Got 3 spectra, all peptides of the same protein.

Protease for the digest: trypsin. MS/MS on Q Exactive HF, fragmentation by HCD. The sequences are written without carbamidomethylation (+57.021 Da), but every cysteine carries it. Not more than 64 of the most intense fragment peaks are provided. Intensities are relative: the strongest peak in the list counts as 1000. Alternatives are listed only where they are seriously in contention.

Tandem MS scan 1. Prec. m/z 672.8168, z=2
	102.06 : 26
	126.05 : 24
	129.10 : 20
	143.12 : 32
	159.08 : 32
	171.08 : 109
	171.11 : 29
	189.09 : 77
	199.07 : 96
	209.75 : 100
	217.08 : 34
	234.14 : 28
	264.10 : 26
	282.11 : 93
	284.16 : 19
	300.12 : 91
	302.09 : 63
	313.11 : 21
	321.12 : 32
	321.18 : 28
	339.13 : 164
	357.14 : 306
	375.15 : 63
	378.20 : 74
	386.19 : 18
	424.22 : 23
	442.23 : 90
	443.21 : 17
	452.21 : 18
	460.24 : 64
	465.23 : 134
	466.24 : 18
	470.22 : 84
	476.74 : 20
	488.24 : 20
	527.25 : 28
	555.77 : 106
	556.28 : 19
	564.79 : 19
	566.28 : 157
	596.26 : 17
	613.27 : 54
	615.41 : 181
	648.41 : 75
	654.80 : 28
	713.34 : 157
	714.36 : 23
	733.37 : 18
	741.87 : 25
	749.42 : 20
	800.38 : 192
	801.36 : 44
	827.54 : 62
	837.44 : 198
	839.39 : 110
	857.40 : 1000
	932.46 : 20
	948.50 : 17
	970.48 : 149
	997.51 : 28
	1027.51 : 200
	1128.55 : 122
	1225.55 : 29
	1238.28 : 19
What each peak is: y2 +SK 234.14, y3 +S 321.18, y4 +G 378.20, y5 +S 465.23, y6 +T 566.28, y7 +F 713.34, y8 +S 800.38, y9 +G 857.40, y10 +L 970.48, y11 +G 1027.51, y12 +T 1128.55, y12^2 564.79, b2 +ES 217.08, b4 +TG 375.15, b5 +L 488.24, y1-H2O 129.10, y9-H2O 839.39, y10-H2O^2 476.74, y12-H2O^2 555.77, b2-H2O 199.07, b3-H2O 300.12, b4-H2O 357.14, b5-H2O 470.22, b6-H2O 527.25, a1 102.06, a2 189.09, a5 460.24, GL-CO internal 143.12, TG internal 159.08, GL internal 171.11
Interpretation: ESTGLGSFTSGSSK
Confidence in the match: firm

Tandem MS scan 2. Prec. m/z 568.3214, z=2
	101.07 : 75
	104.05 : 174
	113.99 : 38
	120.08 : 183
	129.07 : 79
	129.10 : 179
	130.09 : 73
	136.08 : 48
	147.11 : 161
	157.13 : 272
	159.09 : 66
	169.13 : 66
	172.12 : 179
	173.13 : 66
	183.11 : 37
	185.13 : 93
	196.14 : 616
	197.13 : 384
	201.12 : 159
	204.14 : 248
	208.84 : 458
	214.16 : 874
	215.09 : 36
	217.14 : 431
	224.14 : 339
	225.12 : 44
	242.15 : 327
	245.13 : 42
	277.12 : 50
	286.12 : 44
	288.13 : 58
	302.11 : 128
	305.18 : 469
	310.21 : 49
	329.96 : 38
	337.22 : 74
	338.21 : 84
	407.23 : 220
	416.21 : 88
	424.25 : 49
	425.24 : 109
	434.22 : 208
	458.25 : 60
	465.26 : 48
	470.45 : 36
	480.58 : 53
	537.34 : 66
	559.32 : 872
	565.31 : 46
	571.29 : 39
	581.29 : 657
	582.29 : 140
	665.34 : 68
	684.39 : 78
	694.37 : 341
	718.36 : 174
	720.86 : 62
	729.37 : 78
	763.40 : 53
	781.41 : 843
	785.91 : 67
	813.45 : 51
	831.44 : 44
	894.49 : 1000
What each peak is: y1 +K 147.11, y2 +G 204.14, y3 +T 305.18, y4 +E 434.22, y5 +F 581.29, y6 +L 694.37, y7 +S 781.41, y8 +L 894.49, b2 +QI 242.15, y1-H2O 129.10, y1-NH3 130.09, y4-H2O 416.21, y7-H2O 763.40, b2-H2O 224.14, b2-NH3 225.12, b3-H2O 337.22, b3-NH3 338.21, b4-H2O 424.25, b4-NH3 425.24, b5-H2O 537.34, b7-H2O 813.45, a1 101.07, a2 214.16, p-H2O^2 559.32, LS-CO internal 173.13, LS-H2O internal 183.11, LS internal 201.12, FE internal 277.12, Imm-F 120.08
Interpretation: QILSLFETGK
Confidence in the match: firm

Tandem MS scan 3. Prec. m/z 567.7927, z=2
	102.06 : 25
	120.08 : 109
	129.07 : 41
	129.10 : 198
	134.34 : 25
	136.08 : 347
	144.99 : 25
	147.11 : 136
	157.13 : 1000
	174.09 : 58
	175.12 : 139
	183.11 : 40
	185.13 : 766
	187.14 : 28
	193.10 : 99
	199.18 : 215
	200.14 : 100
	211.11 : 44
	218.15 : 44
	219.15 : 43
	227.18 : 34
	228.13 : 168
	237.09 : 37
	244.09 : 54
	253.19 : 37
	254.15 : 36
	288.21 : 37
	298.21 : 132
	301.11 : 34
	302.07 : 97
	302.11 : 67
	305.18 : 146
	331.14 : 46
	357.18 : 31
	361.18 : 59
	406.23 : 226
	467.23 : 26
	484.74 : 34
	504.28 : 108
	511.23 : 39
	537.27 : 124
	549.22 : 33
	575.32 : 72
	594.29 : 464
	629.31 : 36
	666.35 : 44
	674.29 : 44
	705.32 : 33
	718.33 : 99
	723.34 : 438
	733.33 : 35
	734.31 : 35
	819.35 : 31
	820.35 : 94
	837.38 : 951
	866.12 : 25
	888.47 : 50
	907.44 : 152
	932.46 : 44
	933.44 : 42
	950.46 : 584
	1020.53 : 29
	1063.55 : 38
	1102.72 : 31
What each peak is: y1 +K 147.11, y2 +A 218.15, y3 +S 305.18, y4 +T 406.23, y5 +M 537.27, y6 +G 594.29, y7 +E 723.34, y8 +N 837.38, y9 +L 950.46, y10 +L 1063.55, b2 +AL 185.13, b3 +L 298.21, y1-H2O 129.10, y2-H2O 200.14, y7-H2O 705.32, y8-NH3 820.35, y9-NH3 933.44, y9-NH3^2 467.23, a2 157.13, LL-CO internal 199.18, LL internal 227.18, LN internal 228.13, NE internal 244.09, NEG internal 301.11, LNE internal 357.18, Imm-E 102.06
Interpretation: ALLNEGMTSAK
Confidence in the match: firm

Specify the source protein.
ATP-dependent zinc metalloprotease FtsH (ftsH, A0A3S6QMJ7, Liquorilactobacillus hordei).

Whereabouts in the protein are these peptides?
ESTGLGSFTSGSSK (81-94), ALLNEGMTSAK (584-594), QILSLFETGK (621-630).

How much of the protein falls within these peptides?
35 of its 685 residues (5%).